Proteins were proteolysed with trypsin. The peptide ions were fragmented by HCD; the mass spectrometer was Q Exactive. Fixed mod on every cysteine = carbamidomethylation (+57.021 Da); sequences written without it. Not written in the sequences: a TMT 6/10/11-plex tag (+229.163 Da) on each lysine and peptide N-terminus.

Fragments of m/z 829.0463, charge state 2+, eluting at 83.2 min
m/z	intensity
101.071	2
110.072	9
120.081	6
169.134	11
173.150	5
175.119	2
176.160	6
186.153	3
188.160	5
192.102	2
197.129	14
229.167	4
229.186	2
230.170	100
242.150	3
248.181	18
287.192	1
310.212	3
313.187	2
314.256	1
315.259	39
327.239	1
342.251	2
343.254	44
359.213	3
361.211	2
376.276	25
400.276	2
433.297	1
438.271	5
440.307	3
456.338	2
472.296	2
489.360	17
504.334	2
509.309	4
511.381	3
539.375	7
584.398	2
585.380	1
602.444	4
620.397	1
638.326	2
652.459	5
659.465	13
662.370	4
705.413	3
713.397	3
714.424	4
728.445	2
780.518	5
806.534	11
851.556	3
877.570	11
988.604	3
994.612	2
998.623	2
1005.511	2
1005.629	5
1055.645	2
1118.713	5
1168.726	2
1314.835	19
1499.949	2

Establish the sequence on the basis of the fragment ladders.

The precursor m/z of 829.0463 at charge 2+ translates to a neutral mass of 1656.078 Da.

From the C-terminus, the y series, with water plus one proton (19.018) as its origin:
y1 376.276: +357.258 = K(+229.16)
y2 489.360: +113.084 = L/I
y3 602.444: +113.084 = L/I
y4 659.465: +57.021 = G
y5 806.534: +147.069 = F
y6 877.570: +71.036 = A
y7 1005.629: +128.059 = Q
y8 1118.713: +113.084 = L/I
y10 1314.835: +196.122 = a gap, perhaps P + V
Interval from the last y ion to the full peptide (MH+): 342.25 = L/I with the terminal +229.16

From the N-terminus, the b series, with one proton (1.007) as its origin:
b1 343.254: +342.247 = L/I with the terminal +229.16
b2 440.307: +97.053 = P
b3 539.375: +99.068 = V
b4 652.459: +113.084 = L/I
b5 780.518: +128.059 = Q
b6 851.556: +71.038 = A
b7 998.623: +147.067 = F
b8 1055.645: +57.022 = G
b9 1168.726: +113.081 = L/I
Step from the last b ion to MH+ less water: 470.35 = a gap, perhaps K(+229.16) + L/I

Peptide match IPVIQAFGILK; calc. mass 1656.074 Da. These steps cannot tell L from I.

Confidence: secure
Ion assignments: 101.071 imm(Q), 120.081 imm(F), 169.134 internal PV-CO, 197.129 internal PV, 230.170 whole tag, 242.150 internal IQ, 310.212 internal PVI, 313.187 internal IQA, 315.259 a_1, 343.254 b_1, 376.276 y_1, 438.271 internal PVIQ, 440.307 b_2, 489.360 y_2, 509.309 internal PVIQA, 511.381 a_3, 539.375 b_3, 602.444 y_3, 652.459 b_4, 659.465 y_4, 780.518 b_5, 806.534 y_5, 851.556 b_6, 877.570 y_6, 988.604 y_7-NH3, 998.623 b_7, 1005.629 y_7, 1055.645 b_8, 1118.713 y_8, 1168.726 b_9, 1314.835 y_10